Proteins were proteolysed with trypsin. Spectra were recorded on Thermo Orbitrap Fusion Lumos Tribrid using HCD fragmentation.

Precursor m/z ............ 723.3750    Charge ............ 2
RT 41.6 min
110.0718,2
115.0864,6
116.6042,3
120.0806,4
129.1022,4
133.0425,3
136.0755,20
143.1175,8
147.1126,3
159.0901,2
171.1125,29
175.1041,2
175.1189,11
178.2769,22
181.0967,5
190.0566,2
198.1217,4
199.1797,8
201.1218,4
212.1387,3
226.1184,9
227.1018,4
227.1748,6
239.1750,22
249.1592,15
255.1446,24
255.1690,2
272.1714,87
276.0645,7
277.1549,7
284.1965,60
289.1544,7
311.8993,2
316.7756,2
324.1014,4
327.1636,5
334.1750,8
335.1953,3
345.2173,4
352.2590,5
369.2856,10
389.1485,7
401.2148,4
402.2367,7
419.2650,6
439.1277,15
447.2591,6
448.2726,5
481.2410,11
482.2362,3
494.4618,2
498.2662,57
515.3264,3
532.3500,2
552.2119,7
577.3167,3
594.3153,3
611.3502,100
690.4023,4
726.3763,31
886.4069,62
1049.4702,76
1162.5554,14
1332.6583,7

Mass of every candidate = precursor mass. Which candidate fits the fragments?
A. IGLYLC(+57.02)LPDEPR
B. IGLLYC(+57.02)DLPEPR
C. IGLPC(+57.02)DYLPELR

It's B: IGLLYC(+57.02)DLPEPR.

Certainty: firm
Matched peaks: 133.0425 = imm. C(cam) | 136.0755 = imm. Y | 143.1175 = a2 | 171.1125 = b2 | 175.1189 = y1 | 199.1797 = int(LL-CO) | 227.1018 = int(PE) | 227.1748 = int(LL) | 249.1592 = int(LY-CO) | 255.1446 = y2-NH3 | 272.1714 = y2 | 276.0645 = int(C(+57.02)D) | 277.1549 = int(LY) | 284.1965 = b3 | 324.1014 = int(YC(+57.02)) | 389.1485 = int(C(+57.02)DL) | 401.2148 = y3 | 439.1277 = int(YC(+57.02)D) | 447.2591 = int(GLLY) | 481.2410 = y4-NH3 | 498.2662 = y4 | 552.2119 = int(LYC(+57.02)D) | 611.3502 = y5 | 726.3763 = y6 | 886.4069 = y7 | 1049.4702 = y8 | 1162.5554 = y9 | 1332.6583 = y11